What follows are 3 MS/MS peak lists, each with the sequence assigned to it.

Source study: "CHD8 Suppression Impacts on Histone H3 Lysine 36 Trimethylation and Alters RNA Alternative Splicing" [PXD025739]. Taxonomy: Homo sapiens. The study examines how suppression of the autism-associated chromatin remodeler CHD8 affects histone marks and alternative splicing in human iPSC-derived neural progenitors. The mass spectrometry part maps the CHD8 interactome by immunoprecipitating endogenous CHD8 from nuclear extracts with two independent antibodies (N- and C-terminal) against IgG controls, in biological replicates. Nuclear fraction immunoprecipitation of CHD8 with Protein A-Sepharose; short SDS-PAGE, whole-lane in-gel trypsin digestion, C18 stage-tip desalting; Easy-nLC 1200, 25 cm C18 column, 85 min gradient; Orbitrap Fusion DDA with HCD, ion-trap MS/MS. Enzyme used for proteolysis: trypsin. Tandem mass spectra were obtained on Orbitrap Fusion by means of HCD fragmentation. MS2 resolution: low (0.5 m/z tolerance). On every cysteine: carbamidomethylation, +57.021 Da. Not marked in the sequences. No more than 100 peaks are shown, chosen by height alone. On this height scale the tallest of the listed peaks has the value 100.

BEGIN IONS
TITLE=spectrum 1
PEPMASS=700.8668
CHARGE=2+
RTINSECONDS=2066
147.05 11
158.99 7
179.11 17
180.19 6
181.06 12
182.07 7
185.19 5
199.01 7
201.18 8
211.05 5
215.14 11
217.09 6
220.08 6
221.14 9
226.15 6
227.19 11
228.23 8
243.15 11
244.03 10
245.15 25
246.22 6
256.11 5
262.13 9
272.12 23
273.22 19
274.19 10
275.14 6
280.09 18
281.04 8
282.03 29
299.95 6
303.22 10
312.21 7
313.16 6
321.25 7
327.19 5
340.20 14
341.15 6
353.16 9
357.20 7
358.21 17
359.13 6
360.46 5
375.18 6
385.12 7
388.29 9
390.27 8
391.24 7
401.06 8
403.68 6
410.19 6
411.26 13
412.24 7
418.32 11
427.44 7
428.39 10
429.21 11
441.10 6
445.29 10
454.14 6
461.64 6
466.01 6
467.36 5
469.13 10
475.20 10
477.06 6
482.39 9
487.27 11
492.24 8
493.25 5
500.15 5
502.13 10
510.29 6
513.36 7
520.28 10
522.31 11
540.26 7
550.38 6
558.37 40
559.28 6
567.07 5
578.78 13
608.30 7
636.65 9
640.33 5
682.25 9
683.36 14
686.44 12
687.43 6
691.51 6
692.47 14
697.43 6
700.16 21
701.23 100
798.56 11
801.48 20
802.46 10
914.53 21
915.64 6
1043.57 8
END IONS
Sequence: EDLQ[Deamidated]LDKPASGVK
Posterior probability: 99%
Alternative assignments: none close
Modified residues: deamidation on Q4
Theoretical neutral mass: 1399.7195 Da
Cleavages seen: 10 of 12
Protein match: General transcription factor II-I (GTF2I, P78347)
Labelled peaks:
- 558.37: y6
- 245.15: b2
- 914.53: y9
- 801.48: y8
- 358.21: b3
- 340.20: b3-H2O
- 686.44: y7
- 487.27: b4
- 147.05: y1
- 227.19: b2-H2O
- 303.22: y3
- 469.13: b4-H2O
- 802.46: y8 iso1
- 1043.57: y10
- 390.27: y4
- 559.28: y6 iso1
- 915.64: y9 iso1
- 217.09: a2
- 246.22: y2

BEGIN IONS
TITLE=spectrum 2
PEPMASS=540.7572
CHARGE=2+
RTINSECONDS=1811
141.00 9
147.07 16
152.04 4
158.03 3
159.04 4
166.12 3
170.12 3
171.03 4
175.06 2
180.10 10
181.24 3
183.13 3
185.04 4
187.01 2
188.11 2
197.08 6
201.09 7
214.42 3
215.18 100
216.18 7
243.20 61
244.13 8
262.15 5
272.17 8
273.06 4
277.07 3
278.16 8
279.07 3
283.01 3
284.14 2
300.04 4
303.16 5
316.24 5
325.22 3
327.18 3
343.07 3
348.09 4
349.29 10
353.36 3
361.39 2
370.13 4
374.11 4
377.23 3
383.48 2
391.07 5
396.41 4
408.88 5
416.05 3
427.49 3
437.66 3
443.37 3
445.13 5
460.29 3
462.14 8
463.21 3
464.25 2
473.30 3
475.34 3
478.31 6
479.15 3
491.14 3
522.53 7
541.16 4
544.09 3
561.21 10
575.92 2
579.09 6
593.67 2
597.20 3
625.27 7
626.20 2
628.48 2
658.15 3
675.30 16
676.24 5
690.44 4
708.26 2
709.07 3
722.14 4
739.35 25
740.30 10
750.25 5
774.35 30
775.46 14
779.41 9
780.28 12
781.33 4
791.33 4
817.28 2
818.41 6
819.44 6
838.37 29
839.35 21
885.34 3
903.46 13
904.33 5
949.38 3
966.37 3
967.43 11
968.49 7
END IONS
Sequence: LEVNM[Oxidation]Q[Deamidated]AMK
Posterior probability: 98%
Alternative assignments: none close
Modified residues: oxidation on M5 and deamidation on Q6
Theoretical neutral mass: 1079.4991 Da
Cleavages seen: 8 of 8
Protein match: Myosin-10 (MYH10, P35580)
Labelled peaks:
- 215.18: a2
- 243.20: b2
- 838.37: y7
- 739.35: y6
- 147.07: y1
- 967.43: y8
- 349.29: y3
- 740.30: y6 iso1
- 278.16: y2
- 625.27: y5
- 968.49: y8 iso1
- 478.31: y4
- 949.38: y8-H2O
- 479.15: y4 iso1
- 626.20: y5 iso1

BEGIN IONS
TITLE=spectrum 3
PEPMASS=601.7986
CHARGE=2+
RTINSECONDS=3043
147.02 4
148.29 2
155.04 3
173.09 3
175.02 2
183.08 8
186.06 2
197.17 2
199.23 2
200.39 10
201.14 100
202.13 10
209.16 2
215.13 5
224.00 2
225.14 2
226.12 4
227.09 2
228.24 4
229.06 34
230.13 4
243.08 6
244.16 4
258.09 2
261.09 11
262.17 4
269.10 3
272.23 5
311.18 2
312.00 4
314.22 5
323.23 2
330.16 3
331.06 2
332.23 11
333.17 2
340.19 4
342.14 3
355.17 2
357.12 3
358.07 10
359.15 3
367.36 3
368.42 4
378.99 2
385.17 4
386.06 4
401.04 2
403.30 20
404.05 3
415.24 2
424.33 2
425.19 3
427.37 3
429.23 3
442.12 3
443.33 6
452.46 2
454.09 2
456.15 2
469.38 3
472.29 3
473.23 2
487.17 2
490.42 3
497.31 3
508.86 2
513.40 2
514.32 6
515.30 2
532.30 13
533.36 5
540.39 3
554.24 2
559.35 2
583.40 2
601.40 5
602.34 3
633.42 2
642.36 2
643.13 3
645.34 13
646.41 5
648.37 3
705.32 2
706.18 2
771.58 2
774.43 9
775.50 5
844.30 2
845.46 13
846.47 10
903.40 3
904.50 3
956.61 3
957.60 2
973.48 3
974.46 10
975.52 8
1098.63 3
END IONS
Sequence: DLEAQ[Deamidated]IEAANK
Posterior probability: 99%
Alternative assignments: none close
Modified residues: deamidation on Q5
Theoretical neutral mass: 1201.5826 Da
Cleavages seen: 9 of 10
Protein match: Myosin-10 (MYH10, P35580)
Labelled peaks:
- 201.14: a2
- 229.06: b2
- 403.30: y4
- 645.34: y6
- 845.46: y8
- 532.30: y5
- 332.23: y3
- 261.09: y2
- 974.46: y9
- 358.07: b3
- 774.43: y7
- 975.52: y9 iso1
- 514.32: y5-H2O
- 775.50: y7 iso1
- 533.36: y5 iso1
- 646.41: y6 iso1
- 147.02: y1
- 340.19: b3-H2O
- 330.16: a3
- 359.15: b3 iso1
- 429.23: b4